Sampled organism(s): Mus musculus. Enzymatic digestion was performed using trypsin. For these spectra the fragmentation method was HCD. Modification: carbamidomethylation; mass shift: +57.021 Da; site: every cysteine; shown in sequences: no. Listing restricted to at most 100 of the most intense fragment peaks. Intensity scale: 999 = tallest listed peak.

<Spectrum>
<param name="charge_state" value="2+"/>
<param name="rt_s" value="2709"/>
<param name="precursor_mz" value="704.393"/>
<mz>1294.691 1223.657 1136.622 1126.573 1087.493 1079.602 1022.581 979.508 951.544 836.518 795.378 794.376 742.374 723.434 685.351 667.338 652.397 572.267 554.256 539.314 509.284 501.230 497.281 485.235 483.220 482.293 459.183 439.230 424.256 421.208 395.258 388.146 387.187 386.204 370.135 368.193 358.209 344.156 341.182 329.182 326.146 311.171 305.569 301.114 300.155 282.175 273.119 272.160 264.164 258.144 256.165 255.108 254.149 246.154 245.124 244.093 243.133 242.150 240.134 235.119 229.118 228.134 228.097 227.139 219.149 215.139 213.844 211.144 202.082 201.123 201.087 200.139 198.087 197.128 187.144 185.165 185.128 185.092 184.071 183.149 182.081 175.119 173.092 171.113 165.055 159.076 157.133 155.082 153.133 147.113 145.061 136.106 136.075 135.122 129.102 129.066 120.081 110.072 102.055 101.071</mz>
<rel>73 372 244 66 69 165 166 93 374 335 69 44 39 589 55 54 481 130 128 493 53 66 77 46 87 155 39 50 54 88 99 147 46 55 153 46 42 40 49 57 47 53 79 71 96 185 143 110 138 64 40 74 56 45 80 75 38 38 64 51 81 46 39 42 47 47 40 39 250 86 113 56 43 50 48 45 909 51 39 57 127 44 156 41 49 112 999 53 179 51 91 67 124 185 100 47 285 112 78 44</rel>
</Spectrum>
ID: LASGGADLALGSIEK(+6)
Match probability: 0.99
Alternative assignments: none close
Modifications: a heavy SILAC label on K15 | Molecular formula: C54[13C]6H104N16O22 | Share of listed intensity explained: 71% | Bond coverage: 14 of 14 | Protein match: Perilipin-1 (Plin1, Q8CGN5) | Protein positions: 172-186 | Organism: Mus musculus
Assignments: 157.13 [a2], 185.13 [b2], 723.43 [y7], 539.31 [y5], 652.40 [y6], 951.54 [y9], 1223.66 [y13], 836.52 [y8], 202.08 [SGG internal], 1136.62 [y12], 135.12 [y1-H2O], 282.18 [y2], 153.13 [y1], 1022.58 [y10], 1079.60 [y11], 482.29 [y4], 273.12 [ASGG internal], 264.16 [y2-H2O], 572.27 [b7], 554.26 [b7-H2O], 159.08 [AS internal], 272.16 [b3], 395.26 [y3], 300.16 [ADL internal], 145.06 [SG internal], 201.12 [SI internal], 229.12 [DL internal], 102.06 [imm(E)], 244.09 [GAD internal], 1294.69 [y14], 301.11 [GGAD internal], 136.11 [y1-NH3], 258.14 [LGS internal], 240.13 [LGS-H2O internal], 329.18 [b4], 254.15 [b3-H2O], 685.35 [b8], 386.20 [b5], 667.34 [b8-H2O], 311.17 [b4-H2O], 439.23 [b6-H2O], 129.07 [GA internal], 215.14 [IE-CO internal], 368.19 [b5-H2O], 387.19 [GSIE internal], 101.07 [GA-CO internal], 358.21 [a5], 171.11 [LG internal], 184.07 [SGG-H2O internal], 243.13 [IE internal], 242.15 [ALG internal]